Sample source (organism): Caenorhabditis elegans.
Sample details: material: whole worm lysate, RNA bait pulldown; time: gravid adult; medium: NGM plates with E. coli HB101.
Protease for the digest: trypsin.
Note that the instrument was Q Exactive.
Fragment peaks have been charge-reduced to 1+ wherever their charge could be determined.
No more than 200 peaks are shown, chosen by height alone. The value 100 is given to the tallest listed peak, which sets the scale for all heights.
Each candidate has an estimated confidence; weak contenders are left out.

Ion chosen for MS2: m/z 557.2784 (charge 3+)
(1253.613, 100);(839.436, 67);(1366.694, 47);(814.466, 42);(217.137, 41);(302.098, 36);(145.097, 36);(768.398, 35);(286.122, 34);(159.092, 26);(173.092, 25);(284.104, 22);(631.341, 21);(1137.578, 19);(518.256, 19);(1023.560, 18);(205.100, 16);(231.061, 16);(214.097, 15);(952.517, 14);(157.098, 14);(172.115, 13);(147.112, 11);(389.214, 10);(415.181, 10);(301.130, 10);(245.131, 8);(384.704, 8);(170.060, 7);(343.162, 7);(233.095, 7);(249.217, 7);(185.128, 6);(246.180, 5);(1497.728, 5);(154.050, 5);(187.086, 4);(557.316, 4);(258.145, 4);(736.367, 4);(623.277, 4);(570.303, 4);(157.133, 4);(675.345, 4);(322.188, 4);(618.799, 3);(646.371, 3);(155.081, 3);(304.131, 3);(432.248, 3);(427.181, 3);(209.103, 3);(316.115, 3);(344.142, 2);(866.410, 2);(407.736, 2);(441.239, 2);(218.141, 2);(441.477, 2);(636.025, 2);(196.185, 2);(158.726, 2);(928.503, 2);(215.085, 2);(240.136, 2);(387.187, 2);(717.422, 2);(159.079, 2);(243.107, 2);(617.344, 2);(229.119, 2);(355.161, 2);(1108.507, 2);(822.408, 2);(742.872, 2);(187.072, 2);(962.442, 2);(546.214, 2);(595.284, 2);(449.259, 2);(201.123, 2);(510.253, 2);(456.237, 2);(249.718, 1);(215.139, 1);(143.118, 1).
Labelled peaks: y11 = 1253.613, y7 = 839.436, y12 = 1366.694, int ML-CO = 217.137, int N(deam)DA = 302.098, a2 = 145.097, y6 = 768.398, b3-H2O = 286.122, b2 = 173.092, y5 = 631.341, y4 = 518.256, y9 = 1023.560, int TM-CO = 205.100, int N(deam)D = 231.061, y8 = 952.517, y1 = 147.112, y3 = 389.214, int LN(deam)DA = 415.181, int ML = 245.131, y6++ = 384.704, int TM = 233.095, int AI = 185.128, y13 = 1497.728, y2-NH3 = 258.145, int AI-CO = 157.133, y12-NH3++ = 675.345, int IAH = 322.188, y11-NH3++ = 618.799, b2-H2O = 155.081, b3 = 304.131, int AH = 209.103, int LN(deam)D = 344.142, int ML-CO iso1 = 218.141, int TM-H2O = 215.085, int NQ = 243.107, int LN(deam) = 229.119, y7-NH3 = 822.408, int DA = 187.072, int LN(deam)-CO = 201.123, y12+++ = 456.237
Best match: ATMLN(deam)DAIAHLENQK
How sure: confident, 98%
PTMs: deamidation on N5
Formula: C70H116N20O25S
Precursor mass error: -0.4 ppm
Explained intensity: 70%
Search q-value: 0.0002
From protein: Nuclear anchorage protein 1 (anc-1, Q9N4M4)
Location: 8340-8354
Organism: Caenorhabditis elegans
Observed mass: 1668.813 Da
Order not shown by the fragments: A1-T2, N5-D6, N13-Q14